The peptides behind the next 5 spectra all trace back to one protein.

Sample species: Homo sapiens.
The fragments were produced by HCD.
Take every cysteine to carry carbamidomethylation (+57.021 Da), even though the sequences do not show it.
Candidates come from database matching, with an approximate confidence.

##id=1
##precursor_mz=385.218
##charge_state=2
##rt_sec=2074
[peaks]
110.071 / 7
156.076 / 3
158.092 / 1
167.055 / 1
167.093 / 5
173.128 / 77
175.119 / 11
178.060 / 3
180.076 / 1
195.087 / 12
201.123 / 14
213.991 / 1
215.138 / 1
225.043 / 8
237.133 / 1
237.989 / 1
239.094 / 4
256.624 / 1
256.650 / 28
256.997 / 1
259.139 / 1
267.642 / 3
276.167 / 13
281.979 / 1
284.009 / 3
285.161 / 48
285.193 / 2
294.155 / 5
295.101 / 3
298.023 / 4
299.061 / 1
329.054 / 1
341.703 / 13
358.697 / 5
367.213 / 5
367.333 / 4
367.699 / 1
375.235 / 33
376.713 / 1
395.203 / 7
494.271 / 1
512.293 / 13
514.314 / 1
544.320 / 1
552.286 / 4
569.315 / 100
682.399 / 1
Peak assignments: 110.07 -> imm. H | 158.09 -> y1-NH3+ | 167.09 -> int GH-CO | 173.13 -> a2+ | 175.12 -> y1+ | 195.09 -> int GH | 201.12 -> b2+ | 237.13 -> int HV | 256.65 -> y4++ | 259.14 -> y2-NH3+ | 276.17 -> y2+ | 285.16 -> y5++ | 294.16 -> int GHV | 341.70 -> y6++ | 375.24 -> y3+ | 395.20 -> b4+ | 494.27 -> b5+ | 512.29 -> y4+ | 552.29 -> y5-NH3+ | 569.32 -> y5+ | 682.40 -> y6+
Possible sequences:
1. SLGHVTR, confident

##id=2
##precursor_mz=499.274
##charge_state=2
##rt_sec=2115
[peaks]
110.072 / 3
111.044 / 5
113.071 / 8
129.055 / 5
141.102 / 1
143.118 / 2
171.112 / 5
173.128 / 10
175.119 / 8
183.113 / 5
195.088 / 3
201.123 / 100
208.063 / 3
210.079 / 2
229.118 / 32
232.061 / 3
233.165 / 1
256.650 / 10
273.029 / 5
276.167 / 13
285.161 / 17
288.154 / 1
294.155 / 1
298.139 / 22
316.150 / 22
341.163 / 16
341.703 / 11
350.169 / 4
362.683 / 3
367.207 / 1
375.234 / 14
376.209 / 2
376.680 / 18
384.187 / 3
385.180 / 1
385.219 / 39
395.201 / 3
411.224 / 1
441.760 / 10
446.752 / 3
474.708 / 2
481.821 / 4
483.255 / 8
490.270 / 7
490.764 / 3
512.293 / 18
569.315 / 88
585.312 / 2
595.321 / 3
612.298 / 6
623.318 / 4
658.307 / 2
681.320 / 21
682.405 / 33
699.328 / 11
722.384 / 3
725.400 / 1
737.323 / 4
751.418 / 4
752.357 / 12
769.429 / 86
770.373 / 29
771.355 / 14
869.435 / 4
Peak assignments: 110.07 -> imm. H | 143.12 -> int LG-CO | 171.11 -> int LG | 175.12 -> y1+ | 195.09 -> int GH | 201.12 -> a2+ | 229.12 -> b2+ | 256.65 -> y4++ | 276.17 -> y2+ | 285.16 -> y5++ | 288.15 -> a3+ | 294.16 -> int GHV | 298.14 -> b3-H2O+ | 316.15 -> b3+ | 341.70 -> y6++ | 375.23 -> y3+ | 376.21 -> y7-H2O++ | 385.22 -> y7++ | 395.20 -> int SLGH | 411.22 -> b4-H2O+ | 441.76 -> y8++ | 490.27 -> parent-H2O++ | 490.76 -> parent-NH3++ | 512.29 -> y4+ | 569.32 -> y5+ | 595.32 -> a6+ | 623.32 -> b6+ | 682.41 -> y6+ | 722.38 -> b7+ | 751.42 -> y7-H2O+ | 769.43 -> y7+
Possible sequences:
1. DLSLGHVTR, confident

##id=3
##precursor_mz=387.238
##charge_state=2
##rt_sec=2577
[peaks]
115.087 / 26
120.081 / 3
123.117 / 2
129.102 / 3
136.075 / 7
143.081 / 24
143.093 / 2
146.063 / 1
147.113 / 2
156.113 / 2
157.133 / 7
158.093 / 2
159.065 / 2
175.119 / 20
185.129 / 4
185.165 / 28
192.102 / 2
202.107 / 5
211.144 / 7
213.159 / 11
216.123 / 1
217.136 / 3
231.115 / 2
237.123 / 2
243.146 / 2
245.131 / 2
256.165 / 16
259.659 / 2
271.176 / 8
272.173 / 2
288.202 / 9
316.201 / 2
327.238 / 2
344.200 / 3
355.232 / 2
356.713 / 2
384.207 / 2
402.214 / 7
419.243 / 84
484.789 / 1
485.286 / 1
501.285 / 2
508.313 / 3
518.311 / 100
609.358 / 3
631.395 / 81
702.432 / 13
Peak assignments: 115.09 -> a2+ | 143.08 -> b2+ | 157.13 -> int AL-CO | 158.09 -> y1-NH3+ | 175.12 -> y1+ | 185.13 -> int AL | 185.17 -> int LV-CO | 213.16 -> int LV | 217.14 -> int ML-CO | 231.12 -> int VM | 245.13 -> int ML | 256.17 -> b3+ | 259.66 -> y4++ | 271.18 -> y2-NH3+ | 288.20 -> y2+ | 316.20 -> y5++ | 327.24 -> a4+ | 344.20 -> int LVM | 355.23 -> b4+ | 402.21 -> y3-NH3+ | 419.24 -> y3+ | 501.29 -> y4-NH3+ | 518.31 -> y4+ | 631.40 -> y5+ | 702.43 -> y6+
Possible sequences:
1. AALVMLR, confident

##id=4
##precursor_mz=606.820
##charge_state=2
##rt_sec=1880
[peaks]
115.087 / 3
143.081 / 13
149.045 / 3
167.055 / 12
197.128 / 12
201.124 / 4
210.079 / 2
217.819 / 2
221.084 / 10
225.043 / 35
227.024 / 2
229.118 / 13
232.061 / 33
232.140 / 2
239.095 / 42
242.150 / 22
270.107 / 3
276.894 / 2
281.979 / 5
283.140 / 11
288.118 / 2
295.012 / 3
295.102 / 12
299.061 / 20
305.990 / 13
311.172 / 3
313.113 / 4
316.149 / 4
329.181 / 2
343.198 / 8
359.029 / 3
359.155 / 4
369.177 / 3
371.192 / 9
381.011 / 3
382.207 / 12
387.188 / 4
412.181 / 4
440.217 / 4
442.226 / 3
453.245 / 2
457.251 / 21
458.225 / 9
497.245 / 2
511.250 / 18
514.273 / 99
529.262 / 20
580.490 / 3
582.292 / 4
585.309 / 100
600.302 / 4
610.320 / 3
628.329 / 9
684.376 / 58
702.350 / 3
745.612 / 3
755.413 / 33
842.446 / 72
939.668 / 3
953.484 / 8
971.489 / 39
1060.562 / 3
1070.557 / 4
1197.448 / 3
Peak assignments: 115.09 -> a2+ | 143.08 -> b2+ | 201.12 -> int VE-CO | 229.12 -> int VE | 232.14 -> y2+ | 242.15 -> b3+ | 270.11 -> int ESA-H2O | 283.14 -> int GPQ | 288.12 -> int ESA | 316.15 -> int VES | 329.18 -> int SAVA | 343.20 -> a4+ | 371.19 -> b4+ | 387.19 -> int AVES | 440.22 -> b5-H2O+ | 457.25 -> y4+ | 458.23 -> b5+ | 497.25 -> y5-NH3+ | 511.25 -> b6-H2O+ | 514.27 -> y5+ | 529.26 -> b6+ | 585.31 -> y6+ | 610.32 -> b7-H2O+ | 628.33 -> b7+ | 684.38 -> y7+ | 755.41 -> y8+ | 842.45 -> y9+ | 953.48 -> y10-H2O+ | 971.49 -> y10+ | 1070.56 -> y11+
Possible sequences:
1. AAVESAVAGPQGR, confident

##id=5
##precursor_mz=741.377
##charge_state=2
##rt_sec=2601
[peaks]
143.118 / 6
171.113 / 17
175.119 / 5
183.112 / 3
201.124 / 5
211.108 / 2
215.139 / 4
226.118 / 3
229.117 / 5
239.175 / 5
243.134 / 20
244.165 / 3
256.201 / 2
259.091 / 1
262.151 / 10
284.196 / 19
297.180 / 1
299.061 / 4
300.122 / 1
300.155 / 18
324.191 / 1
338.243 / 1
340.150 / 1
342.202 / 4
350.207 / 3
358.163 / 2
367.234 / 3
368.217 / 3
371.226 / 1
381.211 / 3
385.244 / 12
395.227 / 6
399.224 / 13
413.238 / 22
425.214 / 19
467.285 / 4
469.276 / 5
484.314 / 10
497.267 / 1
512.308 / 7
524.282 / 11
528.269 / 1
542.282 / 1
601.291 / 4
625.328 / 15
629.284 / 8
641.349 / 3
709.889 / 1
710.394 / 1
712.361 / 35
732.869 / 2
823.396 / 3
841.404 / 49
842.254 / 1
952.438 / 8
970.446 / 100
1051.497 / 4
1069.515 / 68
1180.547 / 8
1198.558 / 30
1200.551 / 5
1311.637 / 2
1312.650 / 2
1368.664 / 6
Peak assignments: 143.12 -> a2+ | 171.11 -> b2+ | 175.12 -> y1+ | 183.11 -> int TV-H2O | 201.12 -> int TV | 211.11 -> int EV-H2O | 215.14 -> int LE-CO | 229.12 -> int EV | 243.13 -> int LE | 256.20 -> a3+ | 259.09 -> int EE | 262.15 -> y2+ | 284.20 -> b3+ | 300.16 -> int GLE | 324.19 -> int LEV-H2O | 340.15 -> int EVE-H2O | 342.20 -> int LEV | 358.16 -> int EVE | 385.24 -> a4+ | 395.23 -> b4-H2O+ | 399.22 -> int GLEV | 413.24 -> b4+ | 425.21 -> y3+ | 484.31 -> a5+ | 512.31 -> b5+ | 524.28 -> y4+ | 625.33 -> y5+ | 641.35 -> b6+ | 712.36 -> y6+ | 732.87 -> parent-NH3++ | 823.40 -> y7-H2O+ | 841.40 -> y7+ | 952.44 -> y8-H2O+ | 970.45 -> y8+ | 1051.50 -> y9-H2O+ | 1069.52 -> y9+ | 1180.55 -> y10-H2O+ | 1198.56 -> y10+ | 1311.64 -> y11+ | 1312.65 -> y11+ isotope | 1368.66 -> y12+
Possible sequences:
1. LGLEVEESTVYSR, confident

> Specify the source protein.
Sedoheptulokinase (SHPK, Q9UHJ6).

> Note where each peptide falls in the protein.
AAVESAVAGPQGR (46-58), LGLEVEESTVYSR (341-353), DLSLGHVTR (392-400), SLGHVTR (394-400), AALVMLR (464-470).

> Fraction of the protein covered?
Covered residues: 42/478 (9%).